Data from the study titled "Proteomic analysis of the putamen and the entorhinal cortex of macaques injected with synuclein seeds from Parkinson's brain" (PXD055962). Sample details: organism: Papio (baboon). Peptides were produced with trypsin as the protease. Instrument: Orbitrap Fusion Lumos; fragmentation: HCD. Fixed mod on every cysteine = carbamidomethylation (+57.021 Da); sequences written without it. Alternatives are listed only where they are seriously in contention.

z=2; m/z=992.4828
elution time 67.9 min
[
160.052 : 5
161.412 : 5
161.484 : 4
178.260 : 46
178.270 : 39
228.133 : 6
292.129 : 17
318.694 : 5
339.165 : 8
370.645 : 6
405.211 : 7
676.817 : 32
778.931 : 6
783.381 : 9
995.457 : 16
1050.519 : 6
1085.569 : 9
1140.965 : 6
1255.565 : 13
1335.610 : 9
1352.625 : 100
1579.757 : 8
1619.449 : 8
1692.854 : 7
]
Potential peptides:
- YQLNLPPYPDTACIYR - 90%
Mods: only the fixed ones | Chemical formula: C91H134N22O26S | Theoretical neutral mass: 1982.9560 Da | Precursor mass error: -2.5 ppm | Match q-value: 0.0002 | Source protein: NAD(P)H-hydrate epimerase (APOA1BP, A0A096MYU1) | Location: 290-305
Marked peaks: int(LN) = 228.133 | b_2 = 292.129 | b_3 = 405.211 | y_11²⁺ = 676.817 | y_6 = 783.381 | y_8 = 995.457 | y_10 = 1255.565 | y_11-NH3 = 1335.610 | y_11 = 1352.625 | y_13 = 1579.757 | y_14 = 1692.854